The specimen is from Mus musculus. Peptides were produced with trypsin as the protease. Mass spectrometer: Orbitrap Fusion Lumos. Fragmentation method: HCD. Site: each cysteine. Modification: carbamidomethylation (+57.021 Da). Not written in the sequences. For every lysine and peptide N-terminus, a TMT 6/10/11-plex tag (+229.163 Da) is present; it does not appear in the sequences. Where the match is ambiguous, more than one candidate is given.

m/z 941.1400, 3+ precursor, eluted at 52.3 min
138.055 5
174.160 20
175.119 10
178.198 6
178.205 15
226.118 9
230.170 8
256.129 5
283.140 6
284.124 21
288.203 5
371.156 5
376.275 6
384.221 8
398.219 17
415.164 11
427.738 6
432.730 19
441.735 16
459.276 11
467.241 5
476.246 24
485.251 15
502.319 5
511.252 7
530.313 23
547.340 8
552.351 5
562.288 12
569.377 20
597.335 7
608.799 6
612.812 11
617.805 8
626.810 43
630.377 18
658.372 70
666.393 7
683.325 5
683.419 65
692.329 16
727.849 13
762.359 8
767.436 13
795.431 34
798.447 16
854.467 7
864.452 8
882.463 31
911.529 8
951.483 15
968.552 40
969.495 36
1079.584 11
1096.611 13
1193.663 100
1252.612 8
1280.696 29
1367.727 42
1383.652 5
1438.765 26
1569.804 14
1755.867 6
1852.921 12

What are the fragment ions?
175.119 y1+; 288.203 y2+; 569.377 y5+; 683.419 y6+; 798.447 y7+; 911.529 y8+; 968.552 y9+; 1096.611 y10+; 1193.663 y11+; 597.335 y11++; 1280.696 y12+; 1367.727 y13+; 1438.765 y14+; 1569.804 y15+; 1755.867 y17+; 1852.921 y18+; 459.276 b2+; 530.313 b3+; 658.372 b4+; 795.431 b5+; 398.219 b5++; 882.463 b6+; 441.735 b6++; 969.495 b7+; 485.251 b7++; 562.288 b9++; 1252.612 b10+; 626.810 b10++; 1383.652 b11+; 692.329 b11++; 727.849 b12++; 552.351 y5-NH3+; 666.393 y6-NH3+; 1079.584 y10-NH3+; 864.452 b6-H2O+; 432.730 b6-H2O++; 951.483 b7-H2O+; 476.246 b7-H2O++; 617.805 b10-H2O++; 683.325 b11-H2O++; 762.359 b13-H2O++; 502.319 a3+; 630.377 a4+; 767.436 a5+; 854.467 a6+; 226.118 int PQ; 283.140 int PQG; 284.124 int PGE; 371.156 int SPGE; 415.164 int PGEM; 511.252 int PQGLD; 230.170 tag ion

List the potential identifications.
TQAQHSSPGEMASSPQGLDNPALLR (99%)

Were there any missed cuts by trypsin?
None.

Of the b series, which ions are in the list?
b2, b3, b4, b5, b6, b7, b9, b10, b11 and b12.

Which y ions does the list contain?
y1, y2, y5, y6, y7, y8, y9, y10, y11, y12, y13, y14, y15, y17 and y18.